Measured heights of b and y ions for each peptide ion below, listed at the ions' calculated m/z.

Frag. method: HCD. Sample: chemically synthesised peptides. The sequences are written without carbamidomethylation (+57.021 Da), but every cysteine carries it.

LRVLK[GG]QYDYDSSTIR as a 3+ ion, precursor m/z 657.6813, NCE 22
(175.1190 8%) <y1>
(270.1924 9%) <b2>
(362.7451 19%) <b5++>
(369.2609 5%) <b3>
(389.2507 6%) <y3>
(421.2061 5%) <y7++>
(426.7743 34%) <b6++>
(476.2827 12%) <y4>
(482.3449 42%) <b4>
(508.3060 51%) <b7++>
(560.2513 16%) <y9++>
(563.3148 45%) <y5>
(565.8195 100%) <b8++>
(624.2806 9%) <y10++>
(647.3511 55%) <b9++>
(678.3417 76%) <y6>
(704.8646 37%) <b10++>
(724.4828 26%) <b5>
(745.3495 16%) <y11++>
(748.3806 9%) <b11++>
(791.8966 6%) <b12++>
(841.4050 91%) <y7>
(842.4205 24%) <b13++>
(851.4258 5%) <y13++>
(852.5414 19%) <b6>
(956.4319 87%) <y8>
(1119.4952 43%) <y9>
(1130.6317 7%) <b8>
(1247.5538 13%) <y10>

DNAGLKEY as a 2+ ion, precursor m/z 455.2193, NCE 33
(182.0812 52%) <y1>
(230.0771 100%) <b2>
(301.1143 10%) <b3>
(311.1237 3%) <y2>
(358.1357 9%) <b4>
(439.2187 46%) <y3>
(471.2198 3%) <b5>
(552.3028 16%) <y4>
(609.3243 27%) <y5>
(680.3614 22%) <y6>
(728.3574 6%) <b7>

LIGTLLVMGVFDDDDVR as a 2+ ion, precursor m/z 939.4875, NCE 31
(175.1190 52%) <y1>
(227.1754 34%) <b2>
(274.1874 53%) <y2>
(284.1969 9%) <b3>
(385.2445 39%) <b4>
(389.2143 25%) <y3>
(498.3286 19%) <b5>
(504.2412 8%) <y4>
(619.2682 25%) <y5>
(734.2952 7%) <y6>
(980.4319 6%) <y8>
(1037.4534 91%) <y9>
(1168.4939 100%) <y10>
(1267.5624 59%) <y11>
(1380.6464 58%) <y12>
(1493.7305 9%) <y13>
(1651.7996 8%) <y15>

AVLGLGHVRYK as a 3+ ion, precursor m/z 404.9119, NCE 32
(147.1128 25%) <y1>
(171.1128 50%) <b2>
(310.1761 4%) <y2>
(351.7059 34%) <y5++>
(380.2166 54%) <y6++>
(436.7587 33%) <y7++>
(465.2694 100%) <y8++>
(466.2773 26%) <y3>
(521.8115 69%) <y9++>
(565.3456 49%) <y4>
(702.4045 30%) <y5>
(759.4260 90%) <y6>
(872.5101 13%) <y7>
(929.5316 36%) <y8>

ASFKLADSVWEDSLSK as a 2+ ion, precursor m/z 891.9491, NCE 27
(147.1128 24%) <y1>
(234.1448 14%) <y2>
(306.1448 7%) <b3>
(347.2289 8%) <y3>
(434.2398 11%) <b4>
(434.2609 16%) <y4>
(547.3239 59%) <b5>
(549.2878 11%) <y5>
(618.3610 20%) <b6>
(678.3304 12%) <y6>
(718.8383 6%) <b13++>
(733.3879 36%) <b7>
(739.3803 38%) <y13++>
(812.9145 29%) <y14++>
(856.4305 14%) <y15++>
(864.4098 36%) <y7>
(919.4883 12%) <b9>
(963.4782 12%) <y8>
(1050.5103 49%) <y9>
(1165.5371 43%) <y10>
(1236.5742 100%) <y11>
(1349.6583 90%) <y12>
(1436.6692 6%) <b13>

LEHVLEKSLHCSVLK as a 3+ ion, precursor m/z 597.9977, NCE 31
(147.1128 91%) <y1>
(240.1343 15%) <b4++>
(243.1339 33%) <b2>
(260.1969 36%) <y2>
(372.1971 6%) <y6++>
(380.1928 82%) <b3>
(472.2551 24%) <y8++>
(479.2613 36%) <b4>
(536.3026 33%) <y9++>
(600.8239 9%) <y10++>
(606.3279 30%) <y5>
(657.3659 100%) <y11++>
(706.9001 85%) <y12++>
(717.3639 12%) <b12++>
(721.3879 12%) <b6>
(743.3868 36%) <y6>
(766.8981 33%) <b13++>
(775.4296 97%) <y13++>
(823.4402 42%) <b14++>
(839.9509 9%) <y14++>
(943.5030 12%) <y8>

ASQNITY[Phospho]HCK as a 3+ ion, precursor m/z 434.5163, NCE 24
(147.1128 6%) <y1>
(159.0764 24%) <b2>
(307.1435 5%) <y2>
(394.6435 14%) <y5++>
(401.1779 2%) <b4>
(444.2024 6%) <y3>
(451.1855 10%) <y6++>
(508.2070 43%) <y7++>
(572.2363 21%) <y8++>
(615.7523 100%) <y9++>
(687.2320 11%) <y4>
(788.2797 40%) <y5>
(901.3638 10%) <y6>
(1015.4067 9%) <y7>

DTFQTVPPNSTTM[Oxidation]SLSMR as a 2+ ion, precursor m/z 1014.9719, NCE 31
(175.1190 2%) <y1>
(217.0819 3%) <b2>
(364.1503 3%) <b3>
(492.2089 5%) <b4>
(593.2566 9%) <b5>
(620.7867 3%) <y11++>
(669.3130 52%) <y12++>
(692.3250 3%) <b6>
(740.3430 1%) <y6>
(841.3906 2%) <y7>
(1029.4703 2%) <y9>
(1143.5133 2%) <y10>
(1240.5660 4%) <y11>
(1337.6188 100%) <y12>
(1436.6873 4%) <y13>
(1537.7349 2%) <y14>

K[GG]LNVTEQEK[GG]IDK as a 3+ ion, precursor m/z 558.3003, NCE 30
(147.1128 37%) <y1>
(262.1397 44%) <y2>
(309.1845 3%) <y4++>
(335.6978 17%) <b5++>
(356.2292 32%) <b2>
(373.7058 4%) <y5++>
(375.2238 39%) <y3>
(400.2191 8%) <b6++>
(437.7351 11%) <y6++>
(464.2484 4%) <b7++>
(470.2722 53%) <b3>
(502.2564 7%) <y7++>
(528.7697 3%) <b8++>
(552.7802 17%) <y8++>
(569.3406 100%) <b4>
(602.3144 8%) <y9++>
(617.3617 64%) <y4>
(649.8386 13%) <b9++>
(659.3359 11%) <y10++>
(670.3882 44%) <b5>
(706.3806 6%) <b10++>
(715.8779 6%) <y11++>
(746.4043 88%) <y5>
(763.8941 8%) <b11++>
(799.4308 39%) <b6>
(874.4629 72%) <y6>
(927.4894 12%) <b7>
(1003.5055 53%) <y7>
(1056.5320 9%) <b8>
(1104.5531 22%) <y8>
(1203.6216 4%) <y9>
(1430.7485 2%) <y11>

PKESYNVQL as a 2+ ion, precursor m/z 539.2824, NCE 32
(132.1019 33%) <y1>
(226.1550 25%) <b2>
(260.1605 33%) <y2>
(355.1976 12%) <b3>
(359.2289 4%) <y3>
(360.1716 14%) <b6++>
(409.7058 30%) <b7++>
(442.2296 10%) <b4>
(473.7351 12%) <b8++>
(605.2930 21%) <b5>
(719.3359 96%) <b6>
(818.4043 100%) <b7>
(946.4629 19%) <b8>

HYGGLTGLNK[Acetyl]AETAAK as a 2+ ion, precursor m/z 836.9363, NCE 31
(147.1128 18%) <y1>
(218.1499 18%) <y2>
(289.1870 8%) <y3>
(301.1295 100%) <b2>
(358.1510 5%) <b3>
(390.2347 20%) <y4>
(415.1725 5%) <b4>
(519.2773 14%) <y5>
(528.2565 14%) <b5>
(542.2827 29%) <b10++>
(590.3144 16%) <y6>
(760.4199 4%) <y7>
(799.4097 15%) <b8>
(874.4629 15%) <y8>
(913.4526 7%) <b9>
(1044.5684 25%) <y10>
(1083.5582 14%) <b10>
(1145.6161 24%) <y11>
(1154.5953 12%) <b11>
(1283.6378 14%) <b12>
(1315.7216 8%) <y13>
(1372.7430 75%) <y14>
(1455.7227 5%) <b14>
(1535.8064 22%) <y15>